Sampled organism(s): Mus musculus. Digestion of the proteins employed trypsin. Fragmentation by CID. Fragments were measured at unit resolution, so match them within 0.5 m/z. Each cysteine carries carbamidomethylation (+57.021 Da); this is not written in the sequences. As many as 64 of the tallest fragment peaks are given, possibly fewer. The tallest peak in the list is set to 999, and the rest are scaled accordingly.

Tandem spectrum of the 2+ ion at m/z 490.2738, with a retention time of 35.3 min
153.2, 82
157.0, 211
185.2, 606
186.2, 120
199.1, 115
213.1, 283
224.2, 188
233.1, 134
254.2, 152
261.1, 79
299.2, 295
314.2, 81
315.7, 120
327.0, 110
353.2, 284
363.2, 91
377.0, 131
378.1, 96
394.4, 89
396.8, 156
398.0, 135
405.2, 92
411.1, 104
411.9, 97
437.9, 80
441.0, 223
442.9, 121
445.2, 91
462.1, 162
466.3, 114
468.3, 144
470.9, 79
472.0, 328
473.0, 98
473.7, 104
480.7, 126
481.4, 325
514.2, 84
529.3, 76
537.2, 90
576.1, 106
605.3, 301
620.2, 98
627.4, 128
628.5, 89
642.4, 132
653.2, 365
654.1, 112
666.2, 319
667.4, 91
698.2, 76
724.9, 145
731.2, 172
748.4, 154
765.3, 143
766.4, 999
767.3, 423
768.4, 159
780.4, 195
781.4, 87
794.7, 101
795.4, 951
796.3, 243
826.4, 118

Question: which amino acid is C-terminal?
K, that is, lysine.

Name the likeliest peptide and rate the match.
ALEEALEAK(+6.02) 99%

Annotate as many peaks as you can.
[(153.2, "y1"), (224.2, "y2"), (353.2, "y3"), (466.3, "y4"), (537.2, "y5"), (666.2, "y6"), (795.4, "y7"), (185.2, "b2"), (314.2, "b3"), (514.2, "b5"), (627.4, "b6"), (157.0, "a2"), (481.4, "p-18(2+)"), (667.4, "y6 13C"), (796.3, "y7 13C")]

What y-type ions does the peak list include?
y1, y2, y3, y4, y5, y6 and y7.

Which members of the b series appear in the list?
b2, b3, b5 and b6.

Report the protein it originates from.
Myosin-10 (Myh10, Q61879), residues 1491 to 1499 (other genes whose proteins hold it: 1).

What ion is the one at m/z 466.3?
The peak at m/z 466.3 comes from y4, that is, the last 4 residues (LEAK), charge 1+.